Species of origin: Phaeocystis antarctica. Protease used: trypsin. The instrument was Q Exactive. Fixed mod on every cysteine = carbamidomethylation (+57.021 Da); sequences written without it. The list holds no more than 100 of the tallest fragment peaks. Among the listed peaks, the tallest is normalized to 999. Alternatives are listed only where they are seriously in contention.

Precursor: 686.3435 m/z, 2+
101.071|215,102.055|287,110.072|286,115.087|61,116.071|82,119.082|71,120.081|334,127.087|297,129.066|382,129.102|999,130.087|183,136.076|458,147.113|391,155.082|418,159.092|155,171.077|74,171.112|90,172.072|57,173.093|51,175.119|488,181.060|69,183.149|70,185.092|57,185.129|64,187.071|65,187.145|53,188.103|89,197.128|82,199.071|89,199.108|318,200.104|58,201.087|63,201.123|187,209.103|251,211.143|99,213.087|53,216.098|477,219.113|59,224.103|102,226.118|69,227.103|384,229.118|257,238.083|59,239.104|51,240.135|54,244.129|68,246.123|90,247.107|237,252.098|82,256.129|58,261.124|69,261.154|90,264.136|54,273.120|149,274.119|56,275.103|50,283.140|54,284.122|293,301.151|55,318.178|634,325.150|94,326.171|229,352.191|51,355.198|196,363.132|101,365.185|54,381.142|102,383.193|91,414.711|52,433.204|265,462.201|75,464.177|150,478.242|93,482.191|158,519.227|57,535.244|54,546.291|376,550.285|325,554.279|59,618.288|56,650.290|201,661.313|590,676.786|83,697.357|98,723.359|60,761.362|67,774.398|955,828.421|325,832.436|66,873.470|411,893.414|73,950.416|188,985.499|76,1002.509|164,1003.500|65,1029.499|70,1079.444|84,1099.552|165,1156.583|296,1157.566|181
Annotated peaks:
  147.113 y1 +K
  261.154 y2 +N
  318.178 y3 +G
  433.204 y4 +D
  546.291 y5 +I
  661.313 y6 +D
  774.398 y7 +I
  873.470 y8 +V
  1002.509 y9 +E
  1099.552 y10 +P
  550.285 y10^2
  1156.583 y11 +G
  216.098 b2 +TN
  273.120 b3 +G
  129.102 y1-H2O
  130.087 y1-NH3
  244.129 y2-NH3
  301.151 y3-NH3
  199.071 b2-NH3
  482.191 b5-NH3
  188.103 a2
  284.122 internal GPE
  326.171 internal PEV
  383.193 internal GPEV
  554.279 internal PEVID
  102.055 immonium E
Ranking:
1) TNGPEVIDIDGNK [99%]
Modified residues: none; Monoisotopic mass: 1370.6678 Da; Precursor mass error: +3.4 ppm; Share of listed intensity explained: 45%; Bonds covered: 11 of 12; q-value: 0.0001; Protein: Glutamate-1-semialdehyde 2,1-aminomutase (PANT1444_LOCUS8725, A0A7S0HM76); Organism: Phaeocystis antarctica; Precursor neutral mass: 1370.672 Da